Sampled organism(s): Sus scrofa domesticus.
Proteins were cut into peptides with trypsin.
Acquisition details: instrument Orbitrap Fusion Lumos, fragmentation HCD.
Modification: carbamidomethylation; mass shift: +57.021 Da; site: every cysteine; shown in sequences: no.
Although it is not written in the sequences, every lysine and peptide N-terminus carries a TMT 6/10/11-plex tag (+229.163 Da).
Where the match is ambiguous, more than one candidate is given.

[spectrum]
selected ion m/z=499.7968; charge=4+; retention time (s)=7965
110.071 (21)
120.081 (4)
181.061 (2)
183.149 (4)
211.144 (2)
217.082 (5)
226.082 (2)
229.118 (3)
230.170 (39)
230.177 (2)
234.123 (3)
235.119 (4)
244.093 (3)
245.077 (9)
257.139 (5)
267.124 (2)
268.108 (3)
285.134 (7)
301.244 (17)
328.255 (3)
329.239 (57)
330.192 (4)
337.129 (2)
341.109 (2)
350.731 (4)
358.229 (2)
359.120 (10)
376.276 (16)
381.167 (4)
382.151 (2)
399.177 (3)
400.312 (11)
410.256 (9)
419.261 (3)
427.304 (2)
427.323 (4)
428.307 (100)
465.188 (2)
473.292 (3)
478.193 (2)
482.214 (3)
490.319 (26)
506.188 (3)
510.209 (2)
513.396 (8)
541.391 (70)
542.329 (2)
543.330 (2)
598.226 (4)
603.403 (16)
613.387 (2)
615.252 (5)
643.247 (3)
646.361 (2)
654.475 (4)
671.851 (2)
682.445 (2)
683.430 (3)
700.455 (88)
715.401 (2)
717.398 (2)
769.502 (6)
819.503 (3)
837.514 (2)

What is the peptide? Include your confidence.
VVLLDENFHPLNK
Probability: 0.99

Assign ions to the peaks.
b2 at 428.31, y4 at 700.46, b3 at 541.39, b1 at 329.24, intact tag at 230.17, y2 at 490.32, imm. H at 110.07, a1 at 301.24, y1 at 376.28, y3 at 603.40, a2 at 400.31, int DEN at 359.12, int DE at 245.08, a3 at 513.40, int FH at 285.13, b5 at 769.50, int DE-CO at 217.08, int FH-CO at 257.14, int PL-CO at 183.15, y4²⁺ at 350.73, b4 at 654.48, imm. F at 120.08, int HP at 235.12, y2-NH3 at 473.29, int NFH at 399.18, int EN at 244.09, int LD at 229.12, y5²⁺ at 419.26, int DENF at 506.19, y4-NH3 at 683.43, int DEN-H2O at 341.11, y5 at 837.51, int EN-H2O at 226.08, y9²⁺ at 671.85, int PL at 211.14, y4-H2O at 682.45

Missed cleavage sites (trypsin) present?
It has none.